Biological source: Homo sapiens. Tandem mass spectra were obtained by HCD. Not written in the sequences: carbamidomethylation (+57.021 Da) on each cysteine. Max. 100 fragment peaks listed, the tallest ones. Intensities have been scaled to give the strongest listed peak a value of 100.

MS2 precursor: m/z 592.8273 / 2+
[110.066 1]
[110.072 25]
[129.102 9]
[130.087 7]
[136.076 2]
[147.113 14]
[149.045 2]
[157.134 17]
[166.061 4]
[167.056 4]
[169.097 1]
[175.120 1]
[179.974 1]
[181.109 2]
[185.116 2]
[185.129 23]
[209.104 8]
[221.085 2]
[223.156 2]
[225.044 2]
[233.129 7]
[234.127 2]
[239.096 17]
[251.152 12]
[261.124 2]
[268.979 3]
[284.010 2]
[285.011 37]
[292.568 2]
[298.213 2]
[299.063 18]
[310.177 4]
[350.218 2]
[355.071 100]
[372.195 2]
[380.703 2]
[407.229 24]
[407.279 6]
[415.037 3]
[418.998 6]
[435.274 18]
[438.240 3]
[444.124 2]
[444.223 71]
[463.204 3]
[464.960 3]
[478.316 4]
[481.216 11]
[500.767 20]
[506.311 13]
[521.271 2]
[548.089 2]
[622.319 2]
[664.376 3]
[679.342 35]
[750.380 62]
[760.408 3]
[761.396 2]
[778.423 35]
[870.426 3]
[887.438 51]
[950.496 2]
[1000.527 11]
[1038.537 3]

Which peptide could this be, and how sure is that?
1) ALIHAGTNPYK	99%

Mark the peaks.
110.072 (immonium H) | 129.102 (y_1-H2O) | 130.087 (y_1-NH3) | 136.076 (immonium Y) | 147.113 (y_1) | 157.134 (a_2) | 181.109 (int HA-CO) | 185.129 (b_2) | 209.104 (int HA) | 223.156 (int IH-CO) | 233.129 (int PY-CO) | 251.152 (int IH) | 261.124 (int PY) | 298.213 (b_3) | 310.177 (y_2) | 407.229 (y_3) | 407.279 (a_4) | 435.274 (b_4) | 438.240 (b_9^2) | 444.223 (y_8^2) | 478.316 (a_5) | 500.767 (y_9^2) | 506.311 (b_5) | 521.271 (y_4) | 622.319 (y_5) | 664.376 (b_7) | 679.342 (y_6) | 750.380 (y_7) | 760.408 (b_8-H2O) | 761.396 (b_8-NH3) | 778.423 (b_8) | 887.438 (y_8) | 1000.527 (y_9) | 1038.537 (b_10)

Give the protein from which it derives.
Zinc finger protein 550 (ZNF550, Q7Z398), residues 194 to 204.

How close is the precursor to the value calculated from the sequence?
With a calculated m/z of 592.8248, the error comes to +4.3 ppm.

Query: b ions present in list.
b2, b3, b4, b5, b7, b8, b9 and b10.

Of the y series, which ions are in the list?
y1, y2, y3, y4, y5, y6, y7, y8 and y9.